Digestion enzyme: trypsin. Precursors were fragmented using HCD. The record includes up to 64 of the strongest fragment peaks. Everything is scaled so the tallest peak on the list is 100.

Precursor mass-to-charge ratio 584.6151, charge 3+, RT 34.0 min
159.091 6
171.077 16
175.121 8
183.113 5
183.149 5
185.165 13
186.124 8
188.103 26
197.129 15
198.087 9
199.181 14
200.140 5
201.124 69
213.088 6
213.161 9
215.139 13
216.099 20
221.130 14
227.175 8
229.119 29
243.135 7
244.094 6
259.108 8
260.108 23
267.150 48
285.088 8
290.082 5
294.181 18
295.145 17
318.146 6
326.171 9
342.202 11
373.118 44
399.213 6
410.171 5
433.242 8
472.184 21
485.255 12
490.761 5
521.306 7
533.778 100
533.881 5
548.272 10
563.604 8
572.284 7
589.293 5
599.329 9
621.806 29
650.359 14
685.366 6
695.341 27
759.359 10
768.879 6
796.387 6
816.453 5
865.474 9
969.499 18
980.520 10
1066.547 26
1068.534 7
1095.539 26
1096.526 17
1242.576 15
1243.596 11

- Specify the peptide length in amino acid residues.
  Its length is 14 residues.

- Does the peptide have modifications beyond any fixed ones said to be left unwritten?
  No reportable modification.

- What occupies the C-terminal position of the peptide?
  Lysine, written K.

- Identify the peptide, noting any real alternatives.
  {"NTFFFDDSKENIFK": 0.99}

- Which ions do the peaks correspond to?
  - 188.103: a2+
- 198.087: b2-H2O+
- 216.099: b2+
- 294.181: y2+
- 410.171: int FFD
- 433.242: y7++
- 490.761: y8++
- 521.306: y4+
- 548.272: y9++
- 621.806: y10++
- 650.359: y5+
- 695.341: y11++
- 768.879: y12++
- 865.474: y7+
- 980.520: y8+
- 1095.539: y9+
- 1242.576: y10+

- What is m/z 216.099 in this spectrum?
  The peak at m/z 216.099 belongs to b2+, i.e. the first 2 residues (NT), charge 1+.

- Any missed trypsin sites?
  Missed sites: 1, after K9.

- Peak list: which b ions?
  b2.